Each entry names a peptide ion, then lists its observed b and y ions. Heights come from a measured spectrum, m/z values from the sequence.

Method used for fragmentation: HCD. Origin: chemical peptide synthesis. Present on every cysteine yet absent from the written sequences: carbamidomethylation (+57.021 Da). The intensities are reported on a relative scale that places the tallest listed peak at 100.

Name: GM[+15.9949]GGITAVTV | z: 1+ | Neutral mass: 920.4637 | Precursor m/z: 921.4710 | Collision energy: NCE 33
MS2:
804.392;7[b9] 703.344;38[b8]
604.276;72[b7] 533.239;46[b6]
490.287;6[y5] 432.191;65[b5]
319.107;100[b4] 318.202;11[y3]
262.086;54[b3] 219.134;52[y2]
205.064;73[b2]

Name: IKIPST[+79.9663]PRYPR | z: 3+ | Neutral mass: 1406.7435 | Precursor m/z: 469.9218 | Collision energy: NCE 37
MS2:
688.389;12[y5] 527.247;18[y8(2+)]
487.265;22[b8(2+)] 435.235;12[y3]
409.215;3[b7(2+)] 355.270;10[b3]
344.698;100[y5(2+)] 272.172;9[y2]
270.181;23[b5(2+)] 242.186;19[b2]
175.119;20[y1]

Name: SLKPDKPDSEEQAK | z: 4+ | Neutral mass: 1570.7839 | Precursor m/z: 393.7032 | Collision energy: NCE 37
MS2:
903.405;26[y8] 806.353;4[y7]
691.326;9[y6] 669.393;7[b6]
622.294;21[y11(2+)] 613.799;2[b11(2+)]
604.294;10[y5] 541.298;10[b5]
516.254;5[y9(2+)] 484.756;4[b9(2+)]
475.251;21[y4] 452.206;10[y8(2+)]
346.208;15[y3] 218.150;79[y2]
201.123;28[b2] 147.113;100[y1]

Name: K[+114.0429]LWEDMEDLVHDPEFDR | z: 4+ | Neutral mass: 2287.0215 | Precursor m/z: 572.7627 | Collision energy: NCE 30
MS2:
1161.488;4[b8] 1014.464;9[y8]
966.907;3[y15(2+)] 917.419;28[b6]
915.396;42[y7] 873.867;12[y14(2+)]
809.346;34[y13(2+)] 786.378;63[b5]
778.337;35[y6] 751.833;32[y12(2+)]
687.324;25[b10(2+)] 686.312;100[y11(2+)]
671.351;13[b4] 663.310;85[y5]
644.940;3[y15(3+)] 621.791;99[y10(2+)]
566.257;2[y4] 564.278;21[y9(2+)]
542.309;37[b3] 507.736;33[y8(2+)]
501.558;3[y12(3+)] 459.213;8[b6(2+)]
458.201;52[y7(2+)] 437.214;16[y3]
393.693;6[b5(2+)] 356.229;31[b2]
332.158;3[y5(2+)] 290.146;5[y2]
271.658;4[b3(2+)] 175.119;18[y1]

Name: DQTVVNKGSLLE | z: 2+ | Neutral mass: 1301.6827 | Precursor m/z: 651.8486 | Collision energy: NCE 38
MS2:
1059.604;3[y10] 1042.553;3[b10]
958.557;4[y9] 929.469;9[b9]
859.488;16[y8] 760.420;14[y7]
657.320;1[b6] 646.377;17[y6]
578.322;2[b11(2+)] 543.277;4[b5]
465.238;3[b9(2+)] 444.209;9[b4]
345.140;38[b3] 261.145;32[y2]
244.093;100[b2] 148.060;35[y1]

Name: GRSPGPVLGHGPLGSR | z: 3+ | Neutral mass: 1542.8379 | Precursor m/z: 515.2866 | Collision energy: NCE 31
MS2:
893.495;13[y9] 821.463;60[b9]
780.411;40[y8] 764.441;20[b8]
723.390;20[y7] 665.865;3[y14(2+)]
651.357;43[b7] 622.349;7[y13(2+)]
586.331;100[y6] 529.309;47[y5]
508.275;30[b11(2+)] 479.764;20[b10(2+)]
455.236;23[b5] 447.251;10[y9(2+)]
390.709;20[y8(2+)] 382.724;7[b8(2+)]
362.198;50[y7(2+)] 326.182;10[b7(2+)]
319.172;7[y3] 301.162;3[b3]
276.648;23[b6(2+)] 175.119;7[y1]